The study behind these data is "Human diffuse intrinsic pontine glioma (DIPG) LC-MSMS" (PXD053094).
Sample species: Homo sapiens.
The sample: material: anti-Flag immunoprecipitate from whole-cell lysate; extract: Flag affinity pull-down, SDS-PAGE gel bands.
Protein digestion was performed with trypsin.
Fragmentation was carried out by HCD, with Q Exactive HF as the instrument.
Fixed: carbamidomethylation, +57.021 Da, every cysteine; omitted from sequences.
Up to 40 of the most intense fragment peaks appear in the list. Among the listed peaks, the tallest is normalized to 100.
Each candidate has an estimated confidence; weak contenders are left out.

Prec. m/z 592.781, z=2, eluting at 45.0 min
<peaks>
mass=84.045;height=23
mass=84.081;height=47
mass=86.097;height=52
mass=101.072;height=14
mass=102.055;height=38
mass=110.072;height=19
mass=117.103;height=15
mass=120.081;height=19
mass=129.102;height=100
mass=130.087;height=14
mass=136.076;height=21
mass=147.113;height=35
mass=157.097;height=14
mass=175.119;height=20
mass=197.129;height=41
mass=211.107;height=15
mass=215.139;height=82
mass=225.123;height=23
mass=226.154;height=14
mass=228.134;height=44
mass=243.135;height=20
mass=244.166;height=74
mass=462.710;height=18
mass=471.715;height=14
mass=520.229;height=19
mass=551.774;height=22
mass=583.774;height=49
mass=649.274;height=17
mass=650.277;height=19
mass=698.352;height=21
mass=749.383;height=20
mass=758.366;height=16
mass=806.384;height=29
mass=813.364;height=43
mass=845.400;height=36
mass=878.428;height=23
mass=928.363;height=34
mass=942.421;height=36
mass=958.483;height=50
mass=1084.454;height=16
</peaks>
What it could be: {"ELEDFEM(ox)KK": "90%"}
Modified residues: oxidation on M7; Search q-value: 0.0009
Fragment assignments:
84.045 Imm-E-H2O
84.081 Imm-K-NH3
86.097 Imm-L/I
102.055 a1
120.081 Imm-F
129.102 y1-H2O
130.087 y1-NH3
147.113 y1
215.139 a2
225.123 b2-H2O
243.135 b2
462.710 y7-H2O²⁺
471.715 y7²⁺
583.774 prec-H2O²⁺
698.352 y5
749.383 y6-CH4SO
878.428 y7-CH4SO
942.421 y7